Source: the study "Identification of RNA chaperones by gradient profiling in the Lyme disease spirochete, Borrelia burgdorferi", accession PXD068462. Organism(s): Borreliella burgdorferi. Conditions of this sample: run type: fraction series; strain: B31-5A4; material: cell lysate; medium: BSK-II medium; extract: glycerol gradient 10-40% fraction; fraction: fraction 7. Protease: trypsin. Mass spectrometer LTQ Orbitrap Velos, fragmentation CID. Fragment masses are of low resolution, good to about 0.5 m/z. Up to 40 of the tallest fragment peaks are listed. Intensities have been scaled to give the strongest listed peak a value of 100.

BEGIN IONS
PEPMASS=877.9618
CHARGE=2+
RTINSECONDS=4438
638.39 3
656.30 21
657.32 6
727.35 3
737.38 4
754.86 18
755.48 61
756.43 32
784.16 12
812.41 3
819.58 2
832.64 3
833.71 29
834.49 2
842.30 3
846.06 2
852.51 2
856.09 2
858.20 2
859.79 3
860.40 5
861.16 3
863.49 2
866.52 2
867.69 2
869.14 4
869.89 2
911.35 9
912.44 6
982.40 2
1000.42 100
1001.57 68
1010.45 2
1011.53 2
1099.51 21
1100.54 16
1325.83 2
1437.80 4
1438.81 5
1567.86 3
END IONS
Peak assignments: y11 1000.42 | y12 1099.51 | b7 656.30 | b8 755.48 | b9 852.51 | b16 1437.80 | b7-H2O 638.39 | b8-H2O 737.38 | a8 727.35 | precursor-H2O(2+) 869.14 | b7 iso1 657.32 | b8 iso1 756.43 | y11 iso1 1001.57 | y12 iso1 1100.54
Sequence: AAVEEGVVPGGGSTLIEVA
Chance of being right: 90%
Modified residues: none
Chemical formula: C76H127N19O28
Bonds covered: 4 of 18
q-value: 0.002
Protein: Chaperonin GroEL (groEL, P0C923)
Location: 403-421
Protein's organism: Borreliella burgdorferi